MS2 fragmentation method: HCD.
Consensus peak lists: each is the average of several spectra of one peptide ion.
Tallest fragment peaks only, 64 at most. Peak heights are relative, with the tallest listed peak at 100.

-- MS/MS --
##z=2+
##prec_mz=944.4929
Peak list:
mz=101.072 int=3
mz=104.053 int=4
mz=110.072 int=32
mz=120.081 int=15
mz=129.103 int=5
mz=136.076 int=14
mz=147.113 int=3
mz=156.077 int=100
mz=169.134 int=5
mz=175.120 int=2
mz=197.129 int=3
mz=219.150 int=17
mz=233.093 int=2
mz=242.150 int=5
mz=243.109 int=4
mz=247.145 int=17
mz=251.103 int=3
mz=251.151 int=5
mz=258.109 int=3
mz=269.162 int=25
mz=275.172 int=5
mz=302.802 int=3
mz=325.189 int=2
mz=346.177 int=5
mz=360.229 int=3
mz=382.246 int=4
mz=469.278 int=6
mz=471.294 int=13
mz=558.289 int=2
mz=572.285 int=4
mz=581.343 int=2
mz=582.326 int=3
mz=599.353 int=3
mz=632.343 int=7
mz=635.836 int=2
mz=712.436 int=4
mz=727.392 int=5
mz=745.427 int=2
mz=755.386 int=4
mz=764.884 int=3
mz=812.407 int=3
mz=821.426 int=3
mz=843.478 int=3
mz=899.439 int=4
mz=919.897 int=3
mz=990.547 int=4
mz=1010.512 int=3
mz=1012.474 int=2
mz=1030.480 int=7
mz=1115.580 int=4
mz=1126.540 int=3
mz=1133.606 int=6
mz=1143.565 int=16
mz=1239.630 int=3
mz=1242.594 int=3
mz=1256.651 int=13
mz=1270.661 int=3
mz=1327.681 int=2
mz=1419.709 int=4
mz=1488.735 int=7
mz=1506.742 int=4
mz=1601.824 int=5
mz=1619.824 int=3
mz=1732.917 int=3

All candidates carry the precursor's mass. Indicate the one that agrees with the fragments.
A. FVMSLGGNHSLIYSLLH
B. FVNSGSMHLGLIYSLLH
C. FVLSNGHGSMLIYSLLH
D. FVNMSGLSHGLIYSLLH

C, peptide FVLSNGHGSMLIYSLLH.

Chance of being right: 99%
Fragment matches: 156.077 -> y1, 269.162 -> y2, 382.246 -> y3, 469.278 -> y4, 632.343 -> y5, 745.427 -> y6, 1133.606 -> y10, 1270.661 -> y11, 635.836 -> y11²⁺, 1327.681 -> y12, 764.884 -> y14²⁺, 821.426 -> y15²⁺, 247.145 -> b2, 360.229 -> b3, 755.386 -> b7, 812.407 -> b8, 899.439 -> b9, 1030.480 -> b10, 1143.565 -> b11, 572.285 -> b11²⁺, 1256.651 -> b12, 1419.709 -> b13, 1506.742 -> b14, 1619.824 -> b15, 1732.917 -> b16, 251.151 -> y2-H2O, 1012.474 -> b10-H2O, 1126.540 -> b11-NH3, 1239.630 -> b12-NH3, 1488.735 -> b14-H2O, 1601.824 -> b15-H2O, 219.150 -> a2, 727.392 -> a7, 1115.580 -> a11, 233.093 -> int. YS-H2O, 251.103 -> int. YS, 104.053 -> imm M, 110.072 -> imm H, 120.081 -> imm F, 136.076 -> imm Y